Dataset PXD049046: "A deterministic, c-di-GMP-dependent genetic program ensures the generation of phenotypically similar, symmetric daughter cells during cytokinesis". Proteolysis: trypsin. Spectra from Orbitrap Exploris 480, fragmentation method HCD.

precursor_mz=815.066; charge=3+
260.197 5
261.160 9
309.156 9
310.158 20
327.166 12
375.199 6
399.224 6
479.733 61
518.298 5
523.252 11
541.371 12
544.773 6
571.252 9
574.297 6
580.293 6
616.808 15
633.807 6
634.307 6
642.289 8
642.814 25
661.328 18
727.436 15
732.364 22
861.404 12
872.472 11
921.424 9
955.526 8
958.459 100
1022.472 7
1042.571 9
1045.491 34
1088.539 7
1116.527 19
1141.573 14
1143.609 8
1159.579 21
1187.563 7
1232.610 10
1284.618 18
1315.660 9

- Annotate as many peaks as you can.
  375.199 [y3 +AER], 574.297 [y5 +AQ], 661.328 [y6 +S], 732.364 [y7 +A], 861.404 [y8 +E], 958.459 [y9 +P], 479.733 [y9(2+)], 1045.491 [y10 +S], 523.252 [y10(2+)], 1116.527 [y11 +A], 1187.563 [y12 +A], 1284.618 [y13 +P], 642.814 [y13(2+)], 261.160 [b2 +IF], 518.298 [b5 +SAV], 872.472 [b6 +K[+226.0776]], 1088.539 [b8 +TD], 544.773 [b8(2+)], 1159.579 [b9 +A], 580.293 [b9(2+)], 633.807 [y13-18(2+)], 634.307 [y13-17(2+)], 1141.573 [b9-18], 327.166 [PAAS internal], 571.252 [K[+226.0776]TD internal], 642.289 [K[+226.0776]TDA internal]

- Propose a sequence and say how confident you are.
  IFSAVK[+226.0776]TDAPAASPEASAQAER [90%]

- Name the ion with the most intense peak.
  Peak m/z 958.459 -> y9: the last 9 residues (PEASAQAER), charge 1+.

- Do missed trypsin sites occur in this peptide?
  No, none.

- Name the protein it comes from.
  Uncharacterized protein (BHS09_00635, A0AAF1D7Z5), residues 1231 to 1252 (other genes whose proteins hold it: 1).